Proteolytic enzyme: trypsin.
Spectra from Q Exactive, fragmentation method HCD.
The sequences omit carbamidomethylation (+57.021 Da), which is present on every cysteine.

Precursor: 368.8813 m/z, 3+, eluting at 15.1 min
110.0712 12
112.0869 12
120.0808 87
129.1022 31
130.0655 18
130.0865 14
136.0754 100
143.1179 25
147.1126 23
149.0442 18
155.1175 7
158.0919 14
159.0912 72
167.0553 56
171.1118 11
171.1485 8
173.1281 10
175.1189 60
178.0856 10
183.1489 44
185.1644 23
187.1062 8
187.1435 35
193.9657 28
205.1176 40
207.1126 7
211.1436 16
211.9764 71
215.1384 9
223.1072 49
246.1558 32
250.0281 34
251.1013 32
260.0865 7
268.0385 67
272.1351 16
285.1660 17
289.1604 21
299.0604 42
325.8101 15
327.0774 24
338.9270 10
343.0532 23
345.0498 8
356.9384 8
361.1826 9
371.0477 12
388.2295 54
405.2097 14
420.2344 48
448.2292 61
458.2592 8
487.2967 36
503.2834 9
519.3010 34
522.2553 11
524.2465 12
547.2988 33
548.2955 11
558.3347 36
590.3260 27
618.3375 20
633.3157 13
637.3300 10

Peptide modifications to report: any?
No, none.

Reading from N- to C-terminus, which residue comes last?
Residue: arginine (R).

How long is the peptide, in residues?
Length: 10 residues.

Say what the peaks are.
[(175.1189, "y1 +R"), (289.1604, "y2 +N"), (388.2295, "y3 +V"), (487.2967, "y4 +V"), (558.3347, "y5 +A"), (285.1660, "b3 +RGA"), (448.2292, "b4 +Y"), (547.2988, "b5 +V"), (618.3375, "b6 +A"), (158.0919, "y1-NH3"), (272.1351, "y2-NH3"), (420.2344, "a4"), (519.3010, "a5"), (405.2097, "AYVA internal"), (112.0869, "imm. R-NH3"), (136.0754, "imm. Y")]

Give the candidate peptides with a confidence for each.
RGAYVAVVNR
Estimated probability: 0.99
Next best: -

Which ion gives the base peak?
The annotation at m/z 136.0754 is imm. Y, which stands for the immonium ion of tyrosine.

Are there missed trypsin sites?
The missed-cleavage count is 1, with no cut after R1.